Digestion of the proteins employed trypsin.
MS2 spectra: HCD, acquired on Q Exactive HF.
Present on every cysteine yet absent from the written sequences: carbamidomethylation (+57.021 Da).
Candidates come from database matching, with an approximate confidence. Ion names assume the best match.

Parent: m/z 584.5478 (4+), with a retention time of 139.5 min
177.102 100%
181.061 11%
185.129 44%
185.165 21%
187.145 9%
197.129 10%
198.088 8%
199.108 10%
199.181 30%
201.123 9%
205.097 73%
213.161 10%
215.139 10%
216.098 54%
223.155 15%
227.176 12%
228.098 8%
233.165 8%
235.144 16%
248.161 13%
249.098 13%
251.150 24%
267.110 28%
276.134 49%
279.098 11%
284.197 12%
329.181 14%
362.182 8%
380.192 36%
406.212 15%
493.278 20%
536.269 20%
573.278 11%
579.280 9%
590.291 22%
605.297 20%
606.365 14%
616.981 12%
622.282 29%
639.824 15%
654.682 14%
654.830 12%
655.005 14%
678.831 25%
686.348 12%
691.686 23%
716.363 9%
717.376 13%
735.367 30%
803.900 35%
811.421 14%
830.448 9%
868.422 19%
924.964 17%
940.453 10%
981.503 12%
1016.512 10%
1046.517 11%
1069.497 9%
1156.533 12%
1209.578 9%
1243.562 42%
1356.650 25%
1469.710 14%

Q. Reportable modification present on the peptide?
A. No.

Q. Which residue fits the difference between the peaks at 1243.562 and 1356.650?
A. The separation is 113.088, consistent with leucine or isoleucine (L/I) at residue mass 113.084.

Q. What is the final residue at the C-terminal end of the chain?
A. Lysine, K.

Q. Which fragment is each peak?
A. {"y10": 1243.562, "int. LEH": 380.192, "y13^2": 803.900, "y12^2": 735.367, "y10^2": 622.282, "y11": 1356.650, "y11^2": 678.831, "int. LLEH": 493.278, "y13^3": 536.269, "y14^2": 868.422, "y15^2": 924.964, "y6^2": 406.212, "int. SQL": 329.181, "y6": 811.421, "y16^3": 654.682, "y12": 1469.710, "y2": 248.161, "y9": 1156.533, "y16^2": 981.503, "y15^3": 616.981, "y7": 940.453, "y8": 1069.497, "y14^3": 579.280, "int. LEH-H2O": 362.182, "b3-H2O": 228.098}

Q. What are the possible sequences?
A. ASSQLLEHLISSEEFREMTK (confidence 99%)

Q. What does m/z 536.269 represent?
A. At m/z 536.269 the ion is y13^3, which denotes the last 13 residues (HLISSEEFREMTK), charge 3+.

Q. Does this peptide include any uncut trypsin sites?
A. The missed-cleavage count is 1, with no cut after R16.

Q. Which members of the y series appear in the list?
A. y2, y6, y7, y8, y9, y10, y11, y12, y13, y14, y15 and y16.

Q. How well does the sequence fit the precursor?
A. The computed m/z is 584.5454; the error is therefore +4.1 ppm.